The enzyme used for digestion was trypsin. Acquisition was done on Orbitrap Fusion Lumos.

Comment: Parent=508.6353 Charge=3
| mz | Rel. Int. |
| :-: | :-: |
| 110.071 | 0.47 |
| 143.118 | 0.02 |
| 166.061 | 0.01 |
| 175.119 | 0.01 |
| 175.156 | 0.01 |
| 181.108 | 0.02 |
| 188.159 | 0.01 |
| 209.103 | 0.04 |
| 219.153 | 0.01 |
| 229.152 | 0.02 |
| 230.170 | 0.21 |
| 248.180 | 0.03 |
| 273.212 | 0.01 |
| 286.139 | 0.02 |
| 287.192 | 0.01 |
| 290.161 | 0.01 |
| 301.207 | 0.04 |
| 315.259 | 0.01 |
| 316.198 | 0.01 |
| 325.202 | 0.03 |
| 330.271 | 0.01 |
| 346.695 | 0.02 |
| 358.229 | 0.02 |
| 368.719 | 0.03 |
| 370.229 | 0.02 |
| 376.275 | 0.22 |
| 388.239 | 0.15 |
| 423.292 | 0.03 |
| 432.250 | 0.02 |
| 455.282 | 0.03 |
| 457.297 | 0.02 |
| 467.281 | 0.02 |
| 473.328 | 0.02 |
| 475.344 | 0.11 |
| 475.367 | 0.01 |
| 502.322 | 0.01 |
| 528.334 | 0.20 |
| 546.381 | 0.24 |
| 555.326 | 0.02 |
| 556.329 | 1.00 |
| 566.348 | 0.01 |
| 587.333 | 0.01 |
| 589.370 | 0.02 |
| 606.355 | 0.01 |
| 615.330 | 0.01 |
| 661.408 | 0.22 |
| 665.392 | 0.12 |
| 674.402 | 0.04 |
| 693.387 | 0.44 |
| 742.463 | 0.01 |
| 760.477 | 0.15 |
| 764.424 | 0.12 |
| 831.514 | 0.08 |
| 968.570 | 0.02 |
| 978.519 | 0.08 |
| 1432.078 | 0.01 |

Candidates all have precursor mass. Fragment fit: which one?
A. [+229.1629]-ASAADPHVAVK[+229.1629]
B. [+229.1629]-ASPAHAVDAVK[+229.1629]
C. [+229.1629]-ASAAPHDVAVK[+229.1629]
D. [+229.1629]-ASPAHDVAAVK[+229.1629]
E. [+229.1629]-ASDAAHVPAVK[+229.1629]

Result: B, [+229.1629]-ASPAHAVDAVK[+229.1629]. Per candidate, the matched b and y ions number 6 for A, 14 for B, 8 for C, 10 for D and 6 for E.

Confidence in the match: 0.99
Ions assigned: 376.275 y1, 475.344 y2, 546.381 y3, 661.408 y4, 760.477 y5, 831.514 y6, 968.570 y7, 301.207 b1, 388.239 b2, 556.329 b4, 693.387 b5, 764.424 b6, 432.250 b7++, 978.519 b8, 742.463 y5-H2O, 370.229 b2-H2O, 467.281 b3-H2O, 273.212 a1, 457.297 a3, 528.334 a4, 665.392 a5, 181.108 int(AH-CO), 209.103 int(AH), 286.139 int(AVD), 110.071 H immonium, 230.170 whole tag